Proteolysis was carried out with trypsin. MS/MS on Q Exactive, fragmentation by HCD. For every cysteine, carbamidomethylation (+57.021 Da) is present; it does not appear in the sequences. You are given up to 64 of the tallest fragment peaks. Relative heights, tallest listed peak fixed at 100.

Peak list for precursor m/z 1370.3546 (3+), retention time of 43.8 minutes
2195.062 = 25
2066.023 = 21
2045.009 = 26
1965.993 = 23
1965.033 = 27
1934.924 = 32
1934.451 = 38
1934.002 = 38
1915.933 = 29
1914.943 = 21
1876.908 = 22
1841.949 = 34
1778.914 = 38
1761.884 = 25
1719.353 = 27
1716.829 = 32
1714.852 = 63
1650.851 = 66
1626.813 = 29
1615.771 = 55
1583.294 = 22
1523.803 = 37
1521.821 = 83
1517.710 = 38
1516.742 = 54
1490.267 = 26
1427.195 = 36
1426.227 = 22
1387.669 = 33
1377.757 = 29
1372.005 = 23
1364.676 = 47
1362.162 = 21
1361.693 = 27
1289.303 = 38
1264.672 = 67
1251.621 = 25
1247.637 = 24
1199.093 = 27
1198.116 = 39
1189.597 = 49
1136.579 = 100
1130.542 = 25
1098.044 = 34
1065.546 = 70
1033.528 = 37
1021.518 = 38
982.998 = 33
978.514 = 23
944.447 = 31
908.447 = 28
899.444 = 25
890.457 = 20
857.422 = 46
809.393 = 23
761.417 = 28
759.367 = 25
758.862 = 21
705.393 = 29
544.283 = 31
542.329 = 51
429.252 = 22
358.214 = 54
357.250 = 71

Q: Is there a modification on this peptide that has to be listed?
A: None.

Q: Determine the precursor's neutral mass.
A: First m/z − 1.00728, then × 3: 4108.042 Da.

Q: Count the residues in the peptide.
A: Number of residues: 36.

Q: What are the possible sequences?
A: MLLADQGQSWKEEVVTVETWQEGSLKASCLYGQLPK
Confidence: confident, 99%

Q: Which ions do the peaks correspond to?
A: {"357.250": "y3", "358.214": "b3", "429.252": "b4", "542.329": "y5", "544.283": "b5", "705.393": "y6", "758.862": "b13^2", "759.367": "b13^2+i", "761.417": "y14^2", "857.422": "b8", "899.444": "b16-H2O^2", "908.447": "b16^2", "944.447": "b9", "978.514": "y8", "982.998": "y17^2", "1033.528": "y18^2", "1065.546": "y9", "1098.044": "y19^2", "1130.542": "b10", "1136.579": "y10", "1189.597": "y21-NH3^2", "1198.116": "y21^2", "1247.637": "y22^2", "1264.672": "y11", "1361.693": "y24^2", "1364.676": "parent-NH3^3", "1377.757": "y12", "1387.669": "b12", "1426.227": "y25^2", "1490.267": "y26^2", "1521.821": "y14", "1583.294": "y27^2", "1615.771": "b14", "1626.813": "y28^2", "1650.851": "y15", "1714.852": "b15", "1719.353": "y30^2", "1761.884": "y16-NH3", "1778.914": "y16", "1876.908": "b33^2", "1914.943": "b17", "1915.933": "b17+i", "2066.023": "y18", "2195.062": "y19"}

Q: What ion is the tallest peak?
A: The peak at m/z 1136.579 is y10: the last 10 residues (ASCLYGQLPK), charge 1+.

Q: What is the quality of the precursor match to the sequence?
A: The m/z calculates to 1370.3501, so the error is +3.3 ppm.

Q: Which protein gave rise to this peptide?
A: Glutathione S-transferase P (GSTP1, P09211), residues 20 to 55.

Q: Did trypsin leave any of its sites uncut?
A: 2 found, after K11 and K26.